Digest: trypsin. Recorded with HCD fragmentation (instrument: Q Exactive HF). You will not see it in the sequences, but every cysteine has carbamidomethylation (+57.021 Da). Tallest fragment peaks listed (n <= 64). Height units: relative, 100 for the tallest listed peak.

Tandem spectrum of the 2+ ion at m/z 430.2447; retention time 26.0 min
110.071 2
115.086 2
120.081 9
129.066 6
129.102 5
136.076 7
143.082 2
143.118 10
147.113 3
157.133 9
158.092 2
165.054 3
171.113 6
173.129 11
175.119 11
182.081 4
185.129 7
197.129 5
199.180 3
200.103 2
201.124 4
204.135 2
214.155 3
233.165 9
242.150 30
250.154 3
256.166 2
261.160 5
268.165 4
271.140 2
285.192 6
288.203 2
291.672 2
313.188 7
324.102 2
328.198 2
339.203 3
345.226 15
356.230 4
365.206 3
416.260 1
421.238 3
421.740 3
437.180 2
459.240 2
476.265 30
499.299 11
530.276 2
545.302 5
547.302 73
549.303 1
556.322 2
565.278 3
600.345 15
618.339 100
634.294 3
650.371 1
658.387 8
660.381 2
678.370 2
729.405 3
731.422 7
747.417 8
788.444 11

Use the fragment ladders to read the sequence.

Taking the precursor at m/z 430.2447 with its charge of 2+, we get a neutral mass of 858.475 Da.

The y ions, taken from the C-terminus, build up from water plus a proton (19.018):
y1 175.119: +156.101 = R
y2 288.203: +113.084 = L/I
y3 345.226: +57.023 = G
y4 476.265: +131.039 = M
y5 547.302: +71.037 = A
y6 618.339: +71.037 = A
y7 731.422: +113.083 = L/I
y8 788.444: +57.022 = G
Last y ion to whole peptide (MH+): 71.04 = A

b ladder as read from the N-terminus, with a proton (1.007) as the base:
b ion 129.066: +128.059 = maybe Q, or A + G; order not shown
b ion 242.150: +113.084 = L/I
b ion 313.188: +71.038 = A

For the matched peptide, AGLAAMGIR, the calculated mass is 858.475 Da. Note that the steps do not separate L from I.

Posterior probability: 99%
Fragment ions:
115.086	AA-CO internal
129.066	b2
143.082	AA internal
143.118	GL-CO internal
157.133	LA-CO internal
158.092	y1-NH3
171.113	GL internal
175.119	y1
185.129	LA internal
214.155	a3
242.150	b3
256.166	LAA internal
285.192	a4
288.203	y2
313.188	b4
328.198	y3-NH3
345.226	y3
421.238	prec-H2O^2+
421.740	prec-H2O^2+ M+1
459.240	y4-NH3
476.265	y4
530.276	y5-NH3
547.302	y5
618.339	y6
731.422	y7
788.444	y8